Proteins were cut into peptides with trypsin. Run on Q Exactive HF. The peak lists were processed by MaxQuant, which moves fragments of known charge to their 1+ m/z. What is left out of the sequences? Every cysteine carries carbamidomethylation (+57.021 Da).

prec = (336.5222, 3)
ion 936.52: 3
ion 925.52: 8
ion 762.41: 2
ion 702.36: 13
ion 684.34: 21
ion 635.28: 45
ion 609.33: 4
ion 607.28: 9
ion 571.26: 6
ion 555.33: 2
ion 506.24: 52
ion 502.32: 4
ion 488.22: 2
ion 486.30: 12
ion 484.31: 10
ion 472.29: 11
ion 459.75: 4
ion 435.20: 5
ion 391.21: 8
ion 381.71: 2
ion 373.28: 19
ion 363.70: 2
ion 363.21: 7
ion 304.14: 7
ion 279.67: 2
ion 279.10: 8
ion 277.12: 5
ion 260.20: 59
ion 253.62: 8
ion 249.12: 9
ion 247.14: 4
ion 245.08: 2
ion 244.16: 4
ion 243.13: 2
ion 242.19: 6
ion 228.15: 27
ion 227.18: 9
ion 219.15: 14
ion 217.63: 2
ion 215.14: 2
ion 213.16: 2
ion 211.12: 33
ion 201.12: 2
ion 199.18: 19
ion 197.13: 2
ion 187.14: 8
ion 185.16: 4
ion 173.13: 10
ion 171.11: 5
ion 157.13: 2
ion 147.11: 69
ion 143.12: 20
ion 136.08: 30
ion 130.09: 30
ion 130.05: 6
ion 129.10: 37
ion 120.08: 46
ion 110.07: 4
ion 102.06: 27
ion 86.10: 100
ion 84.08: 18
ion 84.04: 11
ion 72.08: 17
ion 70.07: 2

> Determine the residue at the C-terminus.
K = lysine.

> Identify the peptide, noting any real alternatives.
ARYDEIIK (prob. 0.99)

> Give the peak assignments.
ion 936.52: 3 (y7)
ion 925.52: 8 (?)
ion 762.41: 2 (?)
ion 702.36: 13 (?)
ion 684.34: 21 (?)
ion 635.28: 45 (b5)
ion 609.33: 4 (?)
ion 607.28: 9 (a5)
ion 571.26: 6 (?)
ion 555.33: 2 (?)
ion 506.24: 52 (b4)
ion 502.32: 4 (y4)
ion 488.22: 2 (b4-H2O)
ion 486.30: 12 (?)
ion 484.31: 10 (y4-H2O)
ion 472.29: 11 (?)
ion 459.75: 4 (y7-H2O^2)
ion 435.20: 5 (internal-RYD)
ion 391.21: 8 (b3)
ion 381.71: 2 (?)
ion 373.28: 19 (y3)
ion 363.70: 2 (?)
ion 363.21: 7 (a3)
ion 304.14: 7 (?)
ion 279.67: 2 (?)
ion 279.10: 8 (internal-YD)
ion 277.12: 5 (?)
ion 260.20: 59 (y2)
ion 253.62: 8 (b4^2)
ion 249.12: 9 (?)
ion 247.14: 4 (?)
ion 245.08: 2 (internal-DE)
ion 244.16: 4 (?)
ion 243.13: 2 (internal-EI)
ion 242.19: 6 (y2-H2O)
ion 228.15: 27 (b2)
ion 227.18: 9 (internal-II)
ion 219.15: 14 (?)
ion 217.63: 2 (?)
ion 215.14: 2 (internal-EI-CO)
ion 213.16: 2 (?)
ion 211.12: 33 (b2-NH3)
ion 201.12: 2 (?)
ion 199.18: 19 (internal-II-CO)
ion 197.13: 2 (?)
ion 187.14: 8 (y3^2)
ion 185.16: 4 (?)
ion 173.13: 10 (?)
ion 171.11: 5 (?)
ion 157.13: 2 (?)
ion 147.11: 69 (y1)
ion 143.12: 20 (?)
ion 136.08: 30 (imm Y)
ion 130.09: 30 (y1-NH3)
ion 130.05: 6 (?)
ion 129.10: 37 (y1-H2O)
ion 120.08: 46 (?)
ion 110.07: 4 (?)
ion 102.06: 27 (imm E)
ion 86.10: 100 (imm L/I)
ion 84.08: 18 (imm K-NH3)
ion 84.04: 11 (imm E-H2O)
ion 72.08: 17 (?)
ion 70.07: 2 (?)

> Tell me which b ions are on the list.
b2, b3, b4 and b5.

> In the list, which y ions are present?
y1, y2, y3, y4 and y7.

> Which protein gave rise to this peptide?
Elongation factor 1-alpha 1 (A1, P0DH99), residues 165 to 172 (not unique: other genes encoding it, 2).